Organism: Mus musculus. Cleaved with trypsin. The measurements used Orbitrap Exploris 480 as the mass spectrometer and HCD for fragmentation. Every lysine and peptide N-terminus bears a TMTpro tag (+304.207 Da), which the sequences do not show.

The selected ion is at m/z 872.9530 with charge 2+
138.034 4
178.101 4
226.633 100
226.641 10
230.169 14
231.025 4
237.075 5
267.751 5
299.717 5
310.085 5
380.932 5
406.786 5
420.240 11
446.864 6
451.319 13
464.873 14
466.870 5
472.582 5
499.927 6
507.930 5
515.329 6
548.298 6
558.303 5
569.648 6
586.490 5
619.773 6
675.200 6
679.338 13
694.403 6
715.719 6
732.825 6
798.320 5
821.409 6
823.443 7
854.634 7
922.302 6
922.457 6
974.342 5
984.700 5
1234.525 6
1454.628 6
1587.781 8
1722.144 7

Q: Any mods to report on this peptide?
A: No.

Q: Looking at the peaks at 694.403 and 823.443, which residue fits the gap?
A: Subtraction gives 129.040, which matches the residue mass of glutamate (E) (129.043).

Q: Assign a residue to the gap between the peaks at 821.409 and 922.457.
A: The step is 101.048; threonine (T) has residue mass 101.048 and matches it.

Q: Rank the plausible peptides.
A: DQMAATEQDK
How sure: very high

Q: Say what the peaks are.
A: 451.319: y1 | 679.338: b3 | 420.240: b1 | 823.443: y4 | 922.457: b6 | 548.298: b2 | 694.403: y3 | 821.409: b5

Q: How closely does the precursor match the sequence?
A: The theoretical value, m/z 872.9552, yields a relative error of -2.5 ppm.